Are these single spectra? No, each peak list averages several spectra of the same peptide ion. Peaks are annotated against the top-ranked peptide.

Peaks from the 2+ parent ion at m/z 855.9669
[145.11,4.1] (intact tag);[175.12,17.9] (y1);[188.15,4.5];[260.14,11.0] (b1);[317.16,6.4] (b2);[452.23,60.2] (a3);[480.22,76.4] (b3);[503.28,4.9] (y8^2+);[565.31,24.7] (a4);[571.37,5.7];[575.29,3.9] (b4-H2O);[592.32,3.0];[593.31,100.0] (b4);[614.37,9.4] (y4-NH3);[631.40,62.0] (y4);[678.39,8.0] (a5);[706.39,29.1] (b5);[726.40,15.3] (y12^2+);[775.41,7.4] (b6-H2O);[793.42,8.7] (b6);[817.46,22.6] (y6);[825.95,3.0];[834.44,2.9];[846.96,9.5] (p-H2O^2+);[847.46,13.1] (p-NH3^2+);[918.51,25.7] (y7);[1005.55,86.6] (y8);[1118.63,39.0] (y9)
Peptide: [iTRAQ4plex]-DGYLISTGEPSK[iTRAQ4plex]R, firm, 99%
Modified residues: an iTRAQ 4-plex tag on the N-terminus and an iTRAQ 4-plex tag on K12
Formula: C69[13C]6H123N19[15N]2O24
Share of listed intensity explained: 97%
Backbone bonds with an ion: 9 of 12

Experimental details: Taxonomy: Plasmodium falciparum. The experiment used HCD for fragmentation.